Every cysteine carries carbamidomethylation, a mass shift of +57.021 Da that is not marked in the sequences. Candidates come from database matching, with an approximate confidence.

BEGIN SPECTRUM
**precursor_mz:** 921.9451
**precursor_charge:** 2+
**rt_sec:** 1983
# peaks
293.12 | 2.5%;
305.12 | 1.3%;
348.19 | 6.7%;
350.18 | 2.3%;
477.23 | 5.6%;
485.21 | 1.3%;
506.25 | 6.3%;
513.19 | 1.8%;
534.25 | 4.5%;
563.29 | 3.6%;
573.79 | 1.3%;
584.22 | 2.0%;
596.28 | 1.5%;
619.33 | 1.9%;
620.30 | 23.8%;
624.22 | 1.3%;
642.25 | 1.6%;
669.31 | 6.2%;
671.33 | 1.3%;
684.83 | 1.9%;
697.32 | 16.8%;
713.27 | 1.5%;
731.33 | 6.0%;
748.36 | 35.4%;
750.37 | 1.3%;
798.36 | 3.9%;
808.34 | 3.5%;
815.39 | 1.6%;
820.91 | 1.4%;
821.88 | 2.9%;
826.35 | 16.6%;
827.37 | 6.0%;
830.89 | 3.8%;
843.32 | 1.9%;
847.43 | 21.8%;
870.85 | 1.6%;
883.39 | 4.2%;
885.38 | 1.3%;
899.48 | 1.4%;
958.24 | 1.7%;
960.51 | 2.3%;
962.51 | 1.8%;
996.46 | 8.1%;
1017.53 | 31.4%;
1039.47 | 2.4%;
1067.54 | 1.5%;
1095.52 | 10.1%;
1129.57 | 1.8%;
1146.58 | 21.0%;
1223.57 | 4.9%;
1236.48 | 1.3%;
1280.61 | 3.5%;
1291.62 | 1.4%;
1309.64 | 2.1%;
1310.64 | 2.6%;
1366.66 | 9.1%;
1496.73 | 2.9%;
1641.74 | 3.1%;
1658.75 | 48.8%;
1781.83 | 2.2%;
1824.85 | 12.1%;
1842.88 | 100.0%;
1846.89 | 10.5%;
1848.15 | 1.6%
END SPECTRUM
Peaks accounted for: y4 = 506.25 | y5 +G = 563.29 | y6 +G = 620.30 | y7 +Q = 748.36 | y8 +V = 847.43 | y9 +L = 960.51 | y10 +G = 1017.53 | y11 +E = 1146.58 | y11++ = 573.79 | y12 +Y = 1309.64 | y13 +G = 1366.66 | y15 +YE = 1658.75 | b3 +AIY = 348.19 | b4 +E = 477.23 | b5 +G = 534.25 | b6 +Y = 697.32 | b7 +E = 826.35 | b8 +G = 883.39 | b9 +L = 996.46 | b10 +V = 1095.52 | b11 +Q = 1223.57 | b12 +G = 1280.61 | y7-NH3 = 731.33 | y11-NH3 = 1129.57 | y12-H2O = 1291.62 | y15-NH3 = 1641.74 | b7-H2O = 808.34 | a7 = 798.36 | a10 = 1067.54 | p = 1842.88 | YEGY internal = 513.19 | y12 M+1 = 1310.64
Best candidate: AIYEGYEGLVQGGDMIK (prob. 0.99)
PTMs: none; Elemental formula: C82H127N19O27S; Calculated mass: 1841.8870 Da; Precursor mass error: -6.1 ppm; Backbone bonds with an ion: 12 of 16; Protein's organism: Periconia digitata; Neutral mass: 1841.876 Da; Residues whose order the peaks leave open: A1-I2, D14-K17

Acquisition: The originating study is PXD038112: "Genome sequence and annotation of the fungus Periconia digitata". In terms of species, the sample is from Periconia digitata. Peptides were generated by digestion with trypsin. The spectra were recorded on timsTOF Pro.